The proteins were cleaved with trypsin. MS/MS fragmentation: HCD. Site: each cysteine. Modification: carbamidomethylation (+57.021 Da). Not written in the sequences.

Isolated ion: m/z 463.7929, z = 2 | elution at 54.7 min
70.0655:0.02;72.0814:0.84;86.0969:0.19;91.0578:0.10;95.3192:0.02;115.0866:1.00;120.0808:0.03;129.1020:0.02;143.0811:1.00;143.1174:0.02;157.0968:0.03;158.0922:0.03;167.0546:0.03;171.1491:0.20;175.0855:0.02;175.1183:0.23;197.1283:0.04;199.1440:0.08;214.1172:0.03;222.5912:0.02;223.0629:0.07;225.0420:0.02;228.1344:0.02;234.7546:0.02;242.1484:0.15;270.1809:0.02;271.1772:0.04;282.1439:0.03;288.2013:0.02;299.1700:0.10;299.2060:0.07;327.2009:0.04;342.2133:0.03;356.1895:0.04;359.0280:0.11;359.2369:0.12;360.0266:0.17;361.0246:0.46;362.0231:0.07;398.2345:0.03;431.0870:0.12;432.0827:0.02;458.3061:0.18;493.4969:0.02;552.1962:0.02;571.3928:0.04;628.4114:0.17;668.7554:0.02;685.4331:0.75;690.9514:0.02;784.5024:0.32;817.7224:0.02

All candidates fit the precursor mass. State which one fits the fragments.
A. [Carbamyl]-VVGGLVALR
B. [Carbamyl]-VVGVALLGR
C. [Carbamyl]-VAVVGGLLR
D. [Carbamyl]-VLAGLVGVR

Option A, [Carbamyl]-VVGGLVALR. Matching b and y ions: 12 for A, 9 for B, 6 for C and 4 for D.

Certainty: 0.99
Assignments:
* 143.0811 = b1
* 115.0866 = a1
* 72.0814 = immonium V
* 685.4331 = y7
* 784.5024 = y8
* 175.1183 = y1
* 86.0969 = immonium L/I
* 458.3061 = y4
* 628.4114 = y6
* 242.1484 = b2
* 359.2369 = y3
* 299.1700 = b3
* 327.2009 = int. VGGL
* 271.1772 = a3
* 571.3928 = y5
* 356.1895 = b4
* 342.2133 = y3-NH3
* 158.0922 = y1-NH3
* 157.0968 = int. VG
* 214.1172 = int. VGG
* 228.1344 = int. GGL
* 129.1020 = int. VG-CO
* 270.1809 = int. GLV
* 288.2013 = y2